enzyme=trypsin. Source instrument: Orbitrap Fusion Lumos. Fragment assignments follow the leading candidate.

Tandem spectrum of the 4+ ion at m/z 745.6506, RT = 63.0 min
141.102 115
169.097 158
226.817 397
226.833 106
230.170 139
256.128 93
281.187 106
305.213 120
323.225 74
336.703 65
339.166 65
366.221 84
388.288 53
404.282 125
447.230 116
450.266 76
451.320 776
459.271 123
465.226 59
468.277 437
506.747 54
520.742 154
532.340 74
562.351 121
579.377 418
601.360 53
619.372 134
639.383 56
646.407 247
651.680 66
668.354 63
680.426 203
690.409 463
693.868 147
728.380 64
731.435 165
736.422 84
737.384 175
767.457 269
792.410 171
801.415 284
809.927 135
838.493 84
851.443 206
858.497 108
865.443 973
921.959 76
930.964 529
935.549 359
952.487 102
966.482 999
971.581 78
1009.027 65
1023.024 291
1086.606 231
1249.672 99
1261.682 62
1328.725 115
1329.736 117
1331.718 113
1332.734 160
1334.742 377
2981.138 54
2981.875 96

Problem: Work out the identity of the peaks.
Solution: 451.320 -> y1, 579.377 -> y2, 680.426 -> y3, 767.457 -> y4, 838.493 -> y5, 935.549 -> y6, 468.277 -> y6(2+), 404.282 -> b1, 532.340 -> b3, 619.372 -> b4, 690.409 -> b5, 858.497 -> b7, 971.581 -> b8, 1086.606 -> b9, 1249.672 -> b10, 693.868 -> b11(2+), 737.384 -> b12(2+), 801.415 -> b13(2+), 865.443 -> b14(2+), 930.964 -> b15(2+), 966.482 -> b16(2+), 1023.024 -> b17(2+), 562.351 -> y2-NH3, 459.271 -> y6-H2O(2+), 601.360 -> b4-H2O, 728.380 -> b12-H2O(2+), 792.410 -> b13-H2O(2+), 921.959 -> b15-H2O(2+), 141.102 -> int(AP-CO), 169.097 -> int(AP), 256.128 -> int(SAP), 305.213 -> tag ion

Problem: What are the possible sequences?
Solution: [+304.2071]-VGASAPAIDYHSQQMALPASTQK[+304.2071]
Chance of being right: 99%
Competing matches: nothing close

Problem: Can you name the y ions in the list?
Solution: y1, y2, y3, y4, y5 and y6.

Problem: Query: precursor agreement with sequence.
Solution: Error -1.6 ppm vs. calculated m/z 745.6518.